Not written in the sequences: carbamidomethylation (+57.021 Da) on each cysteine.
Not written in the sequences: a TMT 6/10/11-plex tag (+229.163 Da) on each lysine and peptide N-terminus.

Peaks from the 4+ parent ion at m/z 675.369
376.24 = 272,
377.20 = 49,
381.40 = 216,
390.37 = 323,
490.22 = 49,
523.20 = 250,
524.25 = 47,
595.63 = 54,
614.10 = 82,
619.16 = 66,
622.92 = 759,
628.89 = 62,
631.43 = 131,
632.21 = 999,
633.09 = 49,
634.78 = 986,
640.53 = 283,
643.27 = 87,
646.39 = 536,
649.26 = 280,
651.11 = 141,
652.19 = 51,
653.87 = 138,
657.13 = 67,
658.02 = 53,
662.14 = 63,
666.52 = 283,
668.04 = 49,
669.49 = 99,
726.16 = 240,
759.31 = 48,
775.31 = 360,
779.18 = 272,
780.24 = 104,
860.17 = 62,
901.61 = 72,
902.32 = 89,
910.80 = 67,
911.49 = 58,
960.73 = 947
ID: EKEEFAVPEN(deam)STVQQFK
Confidence: good, 90%
PTMs: deamidation on N10 | Chemical formula: C113[13C]12H195N24[15N]3O38 | Calculated mass: 2697.4470 Da | Species: Mus musculus | Precursor neutral mass: 2697.447 Da
Peak assignments: 376.24 y1+ | 377.20 y1+ isotope | 390.37 y4++ | 490.22 y6++ | 523.20 y2+ | 524.25 y2+ isotope | 646.39 b7++ | 651.11 y3+ | 652.19 y3+ isotope | 759.31 b9++ | 779.18 y4+ | 780.24 y4+ isotope | 902.32 b12-NH3++ or b12-H2O++ | 910.80 b12++ | 960.73 b13++

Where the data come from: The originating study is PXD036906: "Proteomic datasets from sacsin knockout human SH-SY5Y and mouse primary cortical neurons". The sample under study is from Mus musculus. The peptides come from proteins digested with trypsin. Fragmented using CID. Fragment masses are of low resolution, good to about 0.5 m/z.